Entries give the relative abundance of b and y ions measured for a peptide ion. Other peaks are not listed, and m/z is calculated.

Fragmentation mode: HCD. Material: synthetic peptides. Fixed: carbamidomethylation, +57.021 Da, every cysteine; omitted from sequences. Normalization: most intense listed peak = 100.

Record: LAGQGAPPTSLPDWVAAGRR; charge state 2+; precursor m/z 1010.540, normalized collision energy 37
175.119	65	y1
185.128	22	b2
242.150	22	b3
370.208	8	b4
427.230	10	b5
459.279	7	y4
530.316	10	y5
629.384	5	y6
713.383	20	y13++
761.910	65	y14++
797.428	12	y15++
815.464	100	y7
825.939	8	y16++
918.479	7	y18++
930.490	7	y8
1027.543	28	y9
1140.627	8	y10
1227.659	8	y11
1391.695	5	b14
1425.760	13	y13
1522.812	20	y14
1845.961	5	b19

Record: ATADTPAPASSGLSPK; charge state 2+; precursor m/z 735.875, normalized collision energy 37
147.113	5	y1
173.092	39	b2
244.129	3	b3
244.166	29	y2
331.198	24	y3
359.156	14	b4
422.232	27	y9++
444.282	3	y4
457.751	2	y10++
460.204	13	b5
501.303	13	y5
506.277	2	y11++
588.335	15	y6
628.294	1	b7
675.367	23	y7
746.404	12	y8
843.457	100	y9
914.494	20	y10
1011.547	81	y11
1112.595	8	y12
1227.622	4	y13
1298.659	2	y14

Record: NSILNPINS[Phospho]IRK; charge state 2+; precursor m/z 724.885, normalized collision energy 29
202.082	35	b2
303.214	9	y2
315.166	100	b3
416.298	6	y3
428.250	29	b4
454.242	8	y7++
542.293	13	b5
907.476	67	y7
1021.519	22	y8
1134.603	19	y9

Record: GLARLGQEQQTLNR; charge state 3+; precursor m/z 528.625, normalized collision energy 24
171.113	25	b2
175.119	6	y1
242.150	4	b3
252.150	3	y4++
289.162	22	y2
316.180	8	y5++
348.711	9	b7++
380.209	9	y6++
398.251	18	b4
402.246	34	y3
413.233	27	b8++
444.730	4	y7++
477.262	41	b9++
503.294	100	y4
508.760	3	y8++
511.335	14	b5
537.270	4	y9++
541.291	27	b10++
568.357	16	b6
591.815	12	b11++
593.812	6	y10++
631.352	98	y5
671.863	12	y11++
696.415	47	b7
707.381	81	y12++
759.411	26	y6
825.458	38	b8
888.453	11	y7
953.516	18	b9
1081.575	2	b10

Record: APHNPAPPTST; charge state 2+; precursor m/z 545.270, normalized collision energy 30
120.066	22	y1
207.098	45	y2
306.156	18	b3
343.174	22	b7++
391.701	23	b8++
405.198	14	y4
420.199	54	b4
442.225	19	b9++
502.251	95	y5
517.252	20	b5
588.289	100	b6
685.342	26	b7
883.442	36	b9

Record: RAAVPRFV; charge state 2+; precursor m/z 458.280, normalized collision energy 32
118.086	22	y1
228.146	4	b2
248.156	2	b5++
265.155	29	y2
299.183	9	b3
326.206	90	b6++
398.251	100	b4
399.740	12	b7++
495.304	6	b5
518.309	29	y4
688.414	45	y6
759.451	70	y7

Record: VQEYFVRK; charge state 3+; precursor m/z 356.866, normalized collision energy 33
147.113	12	y1
201.645	1	y3++
228.134	11	b2
275.179	15	y4++
303.214	34	y2
356.711	10	y5++
357.177	5	b3
402.282	66	y3
549.351	100	y4
712.414	54	y5
841.457	10	y6

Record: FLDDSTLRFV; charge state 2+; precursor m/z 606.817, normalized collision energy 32
261.160	13	b2
265.155	2	y2
376.187	4	b3
421.256	5	y3
491.214	1	b4
534.340	6	y4
635.388	9	y5
722.420	24	y6
837.446	25	y7
948.479	4	b8
952.473	100	y8
1065.557	14	y9